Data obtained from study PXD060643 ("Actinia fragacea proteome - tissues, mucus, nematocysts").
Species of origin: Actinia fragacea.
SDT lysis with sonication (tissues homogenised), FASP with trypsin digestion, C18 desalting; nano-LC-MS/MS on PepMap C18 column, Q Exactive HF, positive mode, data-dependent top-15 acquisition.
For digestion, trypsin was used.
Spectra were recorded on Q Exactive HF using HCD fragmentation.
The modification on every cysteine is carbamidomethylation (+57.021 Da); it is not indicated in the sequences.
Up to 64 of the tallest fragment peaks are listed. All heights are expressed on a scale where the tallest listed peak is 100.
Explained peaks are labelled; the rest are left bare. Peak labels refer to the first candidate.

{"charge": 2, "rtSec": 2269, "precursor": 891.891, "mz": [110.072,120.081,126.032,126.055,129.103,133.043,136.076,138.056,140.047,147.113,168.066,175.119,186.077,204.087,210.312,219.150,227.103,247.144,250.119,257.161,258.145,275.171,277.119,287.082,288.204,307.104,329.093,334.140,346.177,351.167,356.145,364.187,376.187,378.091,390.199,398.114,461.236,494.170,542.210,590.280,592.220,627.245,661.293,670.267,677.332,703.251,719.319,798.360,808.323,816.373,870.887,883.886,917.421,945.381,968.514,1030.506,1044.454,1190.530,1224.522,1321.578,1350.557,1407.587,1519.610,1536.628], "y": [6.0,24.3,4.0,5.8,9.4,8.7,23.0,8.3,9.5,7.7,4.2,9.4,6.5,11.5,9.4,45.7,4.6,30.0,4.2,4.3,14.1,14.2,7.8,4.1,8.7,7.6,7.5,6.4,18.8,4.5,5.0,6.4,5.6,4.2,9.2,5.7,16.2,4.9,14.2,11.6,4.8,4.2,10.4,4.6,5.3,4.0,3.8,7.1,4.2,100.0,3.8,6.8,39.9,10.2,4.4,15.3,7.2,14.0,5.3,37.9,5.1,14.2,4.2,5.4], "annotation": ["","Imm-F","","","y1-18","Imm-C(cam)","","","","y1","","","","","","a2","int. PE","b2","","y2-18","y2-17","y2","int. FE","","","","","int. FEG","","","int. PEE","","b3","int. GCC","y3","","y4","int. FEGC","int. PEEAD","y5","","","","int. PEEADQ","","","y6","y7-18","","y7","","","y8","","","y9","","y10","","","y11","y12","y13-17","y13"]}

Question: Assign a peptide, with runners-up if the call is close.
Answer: VFEGCCLTPEEADQK
Certainty: almost certain

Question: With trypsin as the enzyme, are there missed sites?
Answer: No site was missed.

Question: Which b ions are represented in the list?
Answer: b2 and b3.